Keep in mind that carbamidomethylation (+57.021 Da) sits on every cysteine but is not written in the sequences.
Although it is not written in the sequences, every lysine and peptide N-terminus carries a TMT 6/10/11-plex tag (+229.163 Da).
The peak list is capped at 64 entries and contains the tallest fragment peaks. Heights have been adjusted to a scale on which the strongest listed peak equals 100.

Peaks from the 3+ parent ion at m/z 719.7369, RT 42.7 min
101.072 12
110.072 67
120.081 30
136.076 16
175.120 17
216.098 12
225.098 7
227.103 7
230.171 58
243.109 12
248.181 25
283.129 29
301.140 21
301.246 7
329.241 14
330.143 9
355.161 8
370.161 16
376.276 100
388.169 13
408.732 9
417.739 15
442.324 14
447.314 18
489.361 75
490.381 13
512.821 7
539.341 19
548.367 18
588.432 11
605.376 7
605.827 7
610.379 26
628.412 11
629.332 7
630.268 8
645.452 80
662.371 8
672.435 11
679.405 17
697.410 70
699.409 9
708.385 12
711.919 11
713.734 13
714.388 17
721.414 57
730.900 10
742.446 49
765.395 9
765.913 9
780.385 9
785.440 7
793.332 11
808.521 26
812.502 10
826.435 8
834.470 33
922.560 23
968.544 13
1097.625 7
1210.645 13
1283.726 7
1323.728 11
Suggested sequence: VLWNPEQNLHSAYK, 99%
Modifications: only the fixed ones
Elemental formula: C94[13C]8H155N23[15N]2O26
Mass error: +4.8 ppm
Matched intensity: 49%
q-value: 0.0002
Residues whose order the peaks leave open: P5-E6, Q7-N8
Explained peaks: {"y1": 376.276, "y4": 697.410, "imm. H": 110.072, "whole tag": 230.171, "b4": 742.446, "y5": 834.470, "y3": 610.379, "y2": 539.341, "y4-18": 679.405, "imm. Y": 136.076, "y5^2": 417.739, "b1": 329.241, "b2": 442.324, "parent-18^3": 713.734, "b6": 968.544, "b8": 1210.645, "imm. Q": 101.072, "y10^2": 708.385, "int. QN": 243.109, "b9": 1323.728, "b10^2": 730.900, "y5-18^2": 408.732, "y11^2": 765.395, "int. PEQ": 355.161, "int. PE": 227.103, "a1": 301.246, "int. HS": 225.098}

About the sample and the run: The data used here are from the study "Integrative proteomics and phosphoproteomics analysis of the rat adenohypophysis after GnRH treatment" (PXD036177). Biological source: Rattus norvegicus. Cleavage enzyme: trypsin. These are HCD spectra acquired on Q Exactive HF.